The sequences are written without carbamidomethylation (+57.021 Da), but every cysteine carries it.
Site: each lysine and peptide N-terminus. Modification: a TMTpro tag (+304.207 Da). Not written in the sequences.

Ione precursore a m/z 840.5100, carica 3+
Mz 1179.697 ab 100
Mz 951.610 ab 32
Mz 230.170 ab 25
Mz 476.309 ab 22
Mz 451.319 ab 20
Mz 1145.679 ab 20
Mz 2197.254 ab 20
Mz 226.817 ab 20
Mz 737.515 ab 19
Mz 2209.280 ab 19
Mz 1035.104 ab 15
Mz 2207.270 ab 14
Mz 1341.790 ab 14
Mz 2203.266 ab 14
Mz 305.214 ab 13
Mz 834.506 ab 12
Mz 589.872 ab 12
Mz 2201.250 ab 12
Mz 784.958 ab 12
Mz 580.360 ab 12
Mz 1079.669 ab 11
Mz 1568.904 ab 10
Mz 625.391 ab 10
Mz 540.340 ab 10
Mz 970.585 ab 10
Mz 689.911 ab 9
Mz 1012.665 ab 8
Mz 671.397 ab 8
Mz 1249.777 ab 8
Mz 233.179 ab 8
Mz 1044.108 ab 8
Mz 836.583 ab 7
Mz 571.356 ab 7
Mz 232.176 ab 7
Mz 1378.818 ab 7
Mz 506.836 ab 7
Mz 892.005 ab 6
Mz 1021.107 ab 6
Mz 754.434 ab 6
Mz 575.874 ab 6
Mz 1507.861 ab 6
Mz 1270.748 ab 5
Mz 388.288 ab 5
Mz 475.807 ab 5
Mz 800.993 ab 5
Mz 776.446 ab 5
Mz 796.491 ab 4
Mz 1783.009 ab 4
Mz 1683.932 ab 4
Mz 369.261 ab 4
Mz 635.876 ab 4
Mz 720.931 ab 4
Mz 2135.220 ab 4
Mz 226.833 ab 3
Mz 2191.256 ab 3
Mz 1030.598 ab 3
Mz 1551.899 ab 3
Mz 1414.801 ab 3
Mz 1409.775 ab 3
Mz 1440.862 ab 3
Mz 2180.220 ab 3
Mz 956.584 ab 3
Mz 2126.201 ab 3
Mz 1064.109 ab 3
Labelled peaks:
  451.319 y1+ +K
  580.360 y2+ +E
  1012.665 y3+ +K
  506.836 y3++
  571.356 y4++ +E
  1270.748 y5+ +E
  635.876 y5++
  1341.790 y6+ +A
  671.397 y6++
  1440.862 y7+ +V
  720.931 y7++
  1568.904 y8+ +Q
  784.958 y8++
  1683.932 y9+ +D
  1783.009 y10+ +V
  892.005 y10++
  737.515 b1+ +K
  369.261 b1++
  836.583 b2+ +V
  951.610 b3+ +D
  476.309 b3++
  1079.669 b4+ +Q
  540.340 b4++
  589.872 b5++ +V
  1249.777 b6+ +A
  625.391 b6++
  1378.818 b7+ +E
  689.911 b7++
  1507.861 b8+ +E
  754.434 b8++
  970.585 b9++ +K
  1035.104 b10++ +E
  1551.899 y8-NH3+
  776.446 y8-NH3++
  834.506 precursor-H2O+++
  305.214 cleaved tag
Peptide: KVDQVAEEKEK
Confidence: almost certain
Molecular formula: C87[13C]28H195N19[15N]8O33
Calculated mass: 2518.5113 Da
Mass error: -1.2 ppm
Explained intensity: 52%
Cleavages seen: 10 of 10
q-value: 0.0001
Observed mass: 2518.508 Da
Order not fixed by the main ion series: none

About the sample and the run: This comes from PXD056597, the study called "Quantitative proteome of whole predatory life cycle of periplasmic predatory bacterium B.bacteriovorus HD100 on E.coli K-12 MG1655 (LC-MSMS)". Taxon: Bdellovibrio bacteriovorus HD100. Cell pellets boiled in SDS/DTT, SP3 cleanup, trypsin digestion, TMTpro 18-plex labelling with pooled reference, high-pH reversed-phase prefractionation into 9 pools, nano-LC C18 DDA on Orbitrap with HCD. Protease: trypsin. For these measurements the instrument was Orbitrap Fusion Lumos.